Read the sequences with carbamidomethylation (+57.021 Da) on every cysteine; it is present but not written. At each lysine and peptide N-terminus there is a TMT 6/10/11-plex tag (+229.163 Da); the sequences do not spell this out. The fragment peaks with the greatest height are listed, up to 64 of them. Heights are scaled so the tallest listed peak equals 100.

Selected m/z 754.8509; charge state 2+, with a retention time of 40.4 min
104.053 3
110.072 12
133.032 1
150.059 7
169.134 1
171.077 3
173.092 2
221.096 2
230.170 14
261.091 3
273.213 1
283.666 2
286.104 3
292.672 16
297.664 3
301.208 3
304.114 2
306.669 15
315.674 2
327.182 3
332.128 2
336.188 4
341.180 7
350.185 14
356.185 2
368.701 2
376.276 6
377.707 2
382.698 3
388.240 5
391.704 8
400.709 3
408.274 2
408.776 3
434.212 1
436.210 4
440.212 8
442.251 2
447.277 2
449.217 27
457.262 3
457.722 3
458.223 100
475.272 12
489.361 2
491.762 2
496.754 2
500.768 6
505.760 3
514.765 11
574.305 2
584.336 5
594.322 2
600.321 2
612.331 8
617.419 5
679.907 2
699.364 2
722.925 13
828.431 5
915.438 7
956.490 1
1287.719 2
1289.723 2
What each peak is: imm. M 104.053 | imm. H 110.072 | y(1) 150.059 | y(2) 221.096 | cleaved tag 230.170 | int. ME 261.091 | a(1) 273.213 | int. STD-18 286.104 | b(1) 301.208 | int. STD 304.114 | y(3)-18 332.128 | b(2) 388.240 | b(6)-18^2 391.704 | b(6)^2 400.709 | a(3) 447.277 | b(7)-18^2 449.217 | b(3)-18 457.262 | b(7)^2 458.223 | b(3) 475.272 | b(8)-18^2 505.760 | b(8)^2 514.765 | a(4) 584.336 | b(4)-18 594.322 | b(4) 612.331 | b(5) 699.364 | b(7) 915.438
Sequence: ASSHSTDLMEAM
How sure: 99%
Modified residues: only the fixed ones; Calculated mass: 1507.6850 Da; Precursor mass error: +1.5 ppm; Explained intensity: 61%; Bonds covered: 10 of 11; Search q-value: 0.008; Protein's organism: Mus musculus; Stretches of unproven order: M9-E10

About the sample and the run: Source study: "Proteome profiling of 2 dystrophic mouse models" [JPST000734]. The sample was prepared from Mus musculus. Conditions of this sample: strain: C57BL/6 background; material: tibialis anterior muscle; health: mixed: healthy and Duchenne muscular dystrophy models; time: 16 weeks of age; multiplexed genotypes: wild type, mdx, mdx52 (3 mice each); fraction: IEF fraction 40. Protease used: trypsin. Instrument: Q Exactive (fragmentation by HCD).